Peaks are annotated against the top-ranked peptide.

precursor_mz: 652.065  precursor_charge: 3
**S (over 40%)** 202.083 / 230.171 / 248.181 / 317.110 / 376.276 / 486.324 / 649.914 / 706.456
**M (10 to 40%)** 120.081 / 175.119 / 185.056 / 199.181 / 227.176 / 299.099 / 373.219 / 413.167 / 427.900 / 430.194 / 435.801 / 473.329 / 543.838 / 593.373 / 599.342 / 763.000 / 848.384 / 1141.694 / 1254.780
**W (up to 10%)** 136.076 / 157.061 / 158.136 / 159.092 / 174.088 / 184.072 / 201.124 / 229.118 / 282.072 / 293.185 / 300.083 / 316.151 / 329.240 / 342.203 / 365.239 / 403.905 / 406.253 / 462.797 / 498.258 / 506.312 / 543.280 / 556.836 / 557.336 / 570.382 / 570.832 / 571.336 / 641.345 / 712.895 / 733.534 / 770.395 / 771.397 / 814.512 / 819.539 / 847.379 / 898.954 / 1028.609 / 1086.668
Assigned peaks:
ion	m/z
cleaved tag	230.171
y4++	486.324
y7++	649.914
y1	376.276
b2	202.083
y8++	706.456
b3	317.110
y6++	593.373
y5++	543.838
internal-LL	227.176
y9++	763.000
y3++	435.801
b2-NH3	185.056
b4-NH3	413.167
b4	430.194
b3-H2O	299.099
internal-LL-CO	199.181
y2	733.534
internal-DL-CO	201.124
y5	1086.668
internal-SDL	316.151
b2-H2O	184.072
b3-NH3	300.083
b5	543.280
internal-DLL	342.203
y10++	819.539
internal-DL	229.118
a2	174.088
Candidate sequences:
1. NSDLLLLVDTHK[TMT6plex]K[TMT6plex] [0.99]
Modifications: a TMT 6/10/11-plex tag on K12 and a TMT 6/10/11-plex tag on K13 | Molecular formula: C82[13C]8H154N20[15N]2O25 | Theoretical neutral mass: 1953.1665 Da | Share of listed intensity explained: 60% | Protein: Protein GOLM2 (GOLM2, Q6P4E1) | Residues: 67-79 | Observed mass: 1953.173 Da

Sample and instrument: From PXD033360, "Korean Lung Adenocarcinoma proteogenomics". The sample was taken from Homo sapiens. The sample: material: lung tissue; clinical group: never-smoker lung adenocarcinoma without EGFR or ALK alteration; extract: tryptic peptides, high-pH reversed-phase fraction, global proteome; fraction: 20. Proteins were subjected to digestion with trypsin. Fragmentation by HCD; spectra measured on Q Exactive.